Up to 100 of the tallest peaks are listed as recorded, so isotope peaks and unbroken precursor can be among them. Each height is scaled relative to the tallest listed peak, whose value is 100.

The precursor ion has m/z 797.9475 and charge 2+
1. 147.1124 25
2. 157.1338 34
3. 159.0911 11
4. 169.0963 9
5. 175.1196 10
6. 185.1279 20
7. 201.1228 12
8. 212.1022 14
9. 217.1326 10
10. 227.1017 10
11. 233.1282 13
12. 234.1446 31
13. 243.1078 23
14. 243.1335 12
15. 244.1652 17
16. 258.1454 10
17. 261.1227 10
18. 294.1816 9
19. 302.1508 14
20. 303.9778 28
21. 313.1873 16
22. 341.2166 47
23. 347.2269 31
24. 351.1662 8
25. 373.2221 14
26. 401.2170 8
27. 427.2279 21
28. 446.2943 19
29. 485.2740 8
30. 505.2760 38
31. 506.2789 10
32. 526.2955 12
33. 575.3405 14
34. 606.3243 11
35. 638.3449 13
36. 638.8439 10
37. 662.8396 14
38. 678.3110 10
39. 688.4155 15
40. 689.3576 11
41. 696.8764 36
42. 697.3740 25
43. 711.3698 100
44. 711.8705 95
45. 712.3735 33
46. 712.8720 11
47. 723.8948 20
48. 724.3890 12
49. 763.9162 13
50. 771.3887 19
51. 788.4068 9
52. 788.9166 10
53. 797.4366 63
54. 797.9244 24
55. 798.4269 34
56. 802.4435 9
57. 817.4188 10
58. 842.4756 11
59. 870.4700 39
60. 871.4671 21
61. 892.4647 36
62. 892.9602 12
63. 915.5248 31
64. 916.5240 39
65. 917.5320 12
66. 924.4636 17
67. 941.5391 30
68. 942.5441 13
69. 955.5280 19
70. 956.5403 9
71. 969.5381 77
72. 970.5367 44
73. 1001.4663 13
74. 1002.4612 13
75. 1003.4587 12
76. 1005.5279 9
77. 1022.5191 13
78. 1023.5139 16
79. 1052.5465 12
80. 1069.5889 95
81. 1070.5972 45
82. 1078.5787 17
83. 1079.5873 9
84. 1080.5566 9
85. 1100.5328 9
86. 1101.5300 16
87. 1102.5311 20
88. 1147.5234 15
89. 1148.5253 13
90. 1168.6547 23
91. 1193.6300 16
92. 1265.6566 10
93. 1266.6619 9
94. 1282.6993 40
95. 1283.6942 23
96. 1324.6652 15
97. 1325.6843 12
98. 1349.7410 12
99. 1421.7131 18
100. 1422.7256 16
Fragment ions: 147.1124 -> y1, 157.1338 -> a2, 185.1279 -> b2, 234.1446 -> y2, 313.1873 -> b3, 347.2269 -> y3, 427.2279 -> b4, 446.2943 -> y4, 526.2955 -> b5, 575.3405 -> y5, 688.4155 -> y6, 696.8764 -> y13-H2O(2+), 697.3740 -> y13-H2O(2+)+i, 955.5280 -> y9, 1052.5465 -> y10-NH3, 1069.5889 -> y10, 1070.5972 -> y10+i, 1168.6547 -> y11, 1265.6566 -> y12-NH3, 1266.6619 -> y12-NH3+i, 1282.6993 -> y12, 1283.6942 -> y12+i
First choice: AIQNVND(-h2o)GILEVLSK (highly likely)
PTMs: dehydration on D7
Chemical formula: C70H119N19O23
Calculated monoisotopic mass: 1593.8726 Da
Explained intensity: 27%
Bonds covered: 11 of 14
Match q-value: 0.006

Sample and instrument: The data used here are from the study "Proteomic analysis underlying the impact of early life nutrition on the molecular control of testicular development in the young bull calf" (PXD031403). The biological material was derived from Bos taurus. Experimental condition: material: testes parenchyma. Protein cleavage by trypsin. For these measurements the instrument was Q Exactive and fragmentation was done by HCD.